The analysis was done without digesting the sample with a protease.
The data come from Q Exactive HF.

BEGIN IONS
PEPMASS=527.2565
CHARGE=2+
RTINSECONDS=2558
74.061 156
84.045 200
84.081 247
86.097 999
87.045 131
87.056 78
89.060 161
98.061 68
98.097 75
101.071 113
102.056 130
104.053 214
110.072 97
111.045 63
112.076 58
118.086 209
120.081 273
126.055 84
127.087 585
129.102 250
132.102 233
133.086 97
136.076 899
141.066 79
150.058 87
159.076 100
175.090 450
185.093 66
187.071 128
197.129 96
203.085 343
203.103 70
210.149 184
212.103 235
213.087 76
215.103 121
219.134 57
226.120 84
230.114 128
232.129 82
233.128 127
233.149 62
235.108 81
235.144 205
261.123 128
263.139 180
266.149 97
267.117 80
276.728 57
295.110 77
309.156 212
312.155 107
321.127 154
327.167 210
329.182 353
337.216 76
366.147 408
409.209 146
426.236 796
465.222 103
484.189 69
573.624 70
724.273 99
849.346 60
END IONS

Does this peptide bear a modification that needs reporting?
No, nothing to report.

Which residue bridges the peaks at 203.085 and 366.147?
The peaks are 163.062 apart, matching tyrosine (Y) with residue mass 163.063.

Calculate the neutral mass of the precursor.
It comes to 1052.498 Da, via (m/z − 1.00728) × 2.

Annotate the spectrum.
y(1) = 118.086 | y(2) = 232.129 | y(3) = 329.182 | y(4) = 426.236 | b(2) = 203.085 | b(3) = 366.147 | b(4) = 465.222 | y(2)-NH3 = 215.103 | y(3)-NH3 = 312.155 | y(4)-NH3 = 409.209 | a(2) = 175.090 | int. PPN = 309.156 | imm N = 87.056 | imm M = 104.053 | imm Y = 136.076

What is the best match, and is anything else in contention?
  AMYVYPPNV [firm, 99%]

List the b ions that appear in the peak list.
b2, b3 and b4.